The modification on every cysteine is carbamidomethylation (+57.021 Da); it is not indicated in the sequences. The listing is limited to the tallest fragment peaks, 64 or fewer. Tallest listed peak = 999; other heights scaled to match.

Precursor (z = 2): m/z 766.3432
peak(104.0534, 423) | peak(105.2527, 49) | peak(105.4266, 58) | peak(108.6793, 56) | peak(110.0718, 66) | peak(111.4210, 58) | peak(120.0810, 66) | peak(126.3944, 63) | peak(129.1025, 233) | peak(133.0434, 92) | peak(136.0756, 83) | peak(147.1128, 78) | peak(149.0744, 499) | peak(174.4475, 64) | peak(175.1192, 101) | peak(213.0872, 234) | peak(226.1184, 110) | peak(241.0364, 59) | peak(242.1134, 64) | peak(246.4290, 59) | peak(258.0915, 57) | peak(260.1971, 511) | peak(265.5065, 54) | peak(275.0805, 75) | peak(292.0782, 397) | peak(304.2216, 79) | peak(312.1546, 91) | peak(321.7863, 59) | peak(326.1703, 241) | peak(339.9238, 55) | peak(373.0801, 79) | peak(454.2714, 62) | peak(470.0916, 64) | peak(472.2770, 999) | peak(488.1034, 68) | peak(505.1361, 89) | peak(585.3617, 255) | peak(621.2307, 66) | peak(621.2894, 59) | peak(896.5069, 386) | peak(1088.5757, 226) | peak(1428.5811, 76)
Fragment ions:
y1 147.1128
y2 260.1971
y4 472.2770
y5 585.3617
y8 896.5069
b2 292.0782
y1-H2O 129.1025
int. DP 213.0872
int. CN 275.0805
int. PDV 312.1546
int. LPD 326.1703
int. CNDD 505.1361
imm(M) 104.0534
imm(C(cam)) 133.0434
Peptide call: MCNDDPDVLPDLK [0.99]
PTMs: only the fixed ones
Theoretical neutral mass: 1530.6694 Da
Precursor mass error: +1.6 ppm
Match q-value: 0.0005
From protein: 2-oxoglutarate dehydrogenase complex component E1 (OGDH, Q02218)
Position in protein: 801-813
Neutral mass: 1530.672 Da
Cleavage: one end was not made by the enzyme

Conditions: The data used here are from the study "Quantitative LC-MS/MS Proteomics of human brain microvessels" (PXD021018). Sample species: Homo sapiens. Conditions of this sample: material: brain microvessels; extract: tryptic peptides (FASP). Proteolysis: trypsin. Instrument: Q Exactive HF, HCD.